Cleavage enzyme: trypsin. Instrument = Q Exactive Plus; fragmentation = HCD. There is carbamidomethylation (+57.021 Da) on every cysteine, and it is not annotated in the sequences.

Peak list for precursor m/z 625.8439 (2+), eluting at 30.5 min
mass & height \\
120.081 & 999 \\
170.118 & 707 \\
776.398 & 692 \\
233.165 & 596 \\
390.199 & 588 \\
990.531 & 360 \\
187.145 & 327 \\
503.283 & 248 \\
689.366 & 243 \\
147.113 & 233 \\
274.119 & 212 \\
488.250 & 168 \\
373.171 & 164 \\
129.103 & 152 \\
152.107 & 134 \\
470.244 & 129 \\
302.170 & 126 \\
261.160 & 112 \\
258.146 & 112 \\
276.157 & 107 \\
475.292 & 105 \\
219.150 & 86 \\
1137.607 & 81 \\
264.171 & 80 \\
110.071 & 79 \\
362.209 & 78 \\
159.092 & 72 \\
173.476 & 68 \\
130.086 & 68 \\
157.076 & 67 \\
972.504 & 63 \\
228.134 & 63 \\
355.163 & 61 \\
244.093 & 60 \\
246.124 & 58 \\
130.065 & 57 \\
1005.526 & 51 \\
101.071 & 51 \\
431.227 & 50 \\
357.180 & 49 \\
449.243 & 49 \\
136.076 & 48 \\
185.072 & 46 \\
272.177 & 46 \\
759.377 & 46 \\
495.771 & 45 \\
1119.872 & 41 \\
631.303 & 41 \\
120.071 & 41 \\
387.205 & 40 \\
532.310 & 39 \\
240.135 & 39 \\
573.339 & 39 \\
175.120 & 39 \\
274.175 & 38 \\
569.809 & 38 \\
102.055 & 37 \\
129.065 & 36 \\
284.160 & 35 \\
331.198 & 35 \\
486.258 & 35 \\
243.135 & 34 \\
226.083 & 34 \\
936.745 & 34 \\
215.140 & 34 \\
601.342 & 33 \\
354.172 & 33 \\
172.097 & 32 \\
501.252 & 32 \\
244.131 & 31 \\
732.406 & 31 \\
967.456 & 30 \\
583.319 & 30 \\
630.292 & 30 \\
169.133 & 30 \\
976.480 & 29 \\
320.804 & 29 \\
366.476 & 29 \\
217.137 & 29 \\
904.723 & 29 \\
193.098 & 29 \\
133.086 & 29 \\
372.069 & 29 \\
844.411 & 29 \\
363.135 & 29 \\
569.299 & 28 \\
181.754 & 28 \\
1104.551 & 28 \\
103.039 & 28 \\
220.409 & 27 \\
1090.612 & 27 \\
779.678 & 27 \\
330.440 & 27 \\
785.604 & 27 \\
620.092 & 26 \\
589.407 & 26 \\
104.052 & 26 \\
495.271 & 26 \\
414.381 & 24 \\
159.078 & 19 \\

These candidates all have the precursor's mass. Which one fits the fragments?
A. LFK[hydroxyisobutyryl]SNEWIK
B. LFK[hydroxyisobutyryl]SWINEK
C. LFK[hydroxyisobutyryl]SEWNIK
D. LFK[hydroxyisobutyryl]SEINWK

Choice B (LFK[hydroxyisobutyryl]SWINEK).

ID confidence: highly likely
Peak labels:
102.055  E immonium
120.081  F immonium
129.103  y1-H2O
130.086  y1-NH3
147.113  y1
159.092  W immonium
226.083  internal-NE-H2O
228.134  internal-IN
233.165  a2
243.135  y4-H2O 2+
244.093  internal-NE
246.124  internal-SW-CO
258.146  y2-H2O
261.160  b2
274.119  internal-SW
274.175  internal-K[hydroxyisobutyryl]S-CO
276.157  y2
284.160  internal-K[hydroxyisobutyryl]S-H2O
302.170  internal-K[hydroxyisobutyryl]S
357.180  internal-INE
362.209  internal-FK[hydroxyisobutyryl]
373.171  y3-NH3
387.205  internal-SWI
390.199  y3
431.227  internal-FK[hydroxyisobutyryl]S-H2O
449.243  internal-FK[hydroxyisobutyryl]S
470.244  internal-K[hydroxyisobutyryl]SW-H2O
475.292  b3
486.258  y4-NH3
488.250  internal-K[hydroxyisobutyryl]SW
495.771  y7 2+
503.283  y4
569.299  y8 2+
689.366  y5
759.377  y6-NH3
776.398  y6
972.504  y7-H2O
990.531  y7
1137.607  y8